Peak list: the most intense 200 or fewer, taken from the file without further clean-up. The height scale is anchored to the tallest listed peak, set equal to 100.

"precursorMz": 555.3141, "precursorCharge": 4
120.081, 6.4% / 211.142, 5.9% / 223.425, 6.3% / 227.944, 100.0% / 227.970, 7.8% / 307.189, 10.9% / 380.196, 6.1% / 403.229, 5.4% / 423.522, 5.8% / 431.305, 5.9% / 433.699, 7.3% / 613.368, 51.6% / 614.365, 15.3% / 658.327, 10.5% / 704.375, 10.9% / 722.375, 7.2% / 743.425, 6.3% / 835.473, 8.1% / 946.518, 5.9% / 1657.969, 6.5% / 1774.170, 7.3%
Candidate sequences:
  HELIQTLPM(ox)KDGLIPLEVR	90%
Modifications: oxidation on M9 | Calculated monoisotopic mass: 2217.2191 Da | Backbone bonds with an ion: 5 of 18 | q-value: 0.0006 | Observed mass: 2217.227 Da
Peak assignments: y_3 (403.229), y_5 (613.368), y_5²⁺ (307.189), b_3 (380.196), b_6 (722.375), b_7 (835.473), b_6-H2O (704.375), int. PM(ox)KDGL (658.327)

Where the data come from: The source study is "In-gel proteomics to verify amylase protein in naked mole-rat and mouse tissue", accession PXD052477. The study's record names Mus musculus and Heterocephalus glaber. Sample details: extract: in-gel tryptic digest. Enzyme: trypsin. Spectra were acquired by HCD fragmentation; the instrument was Orbitrap Exploris 480.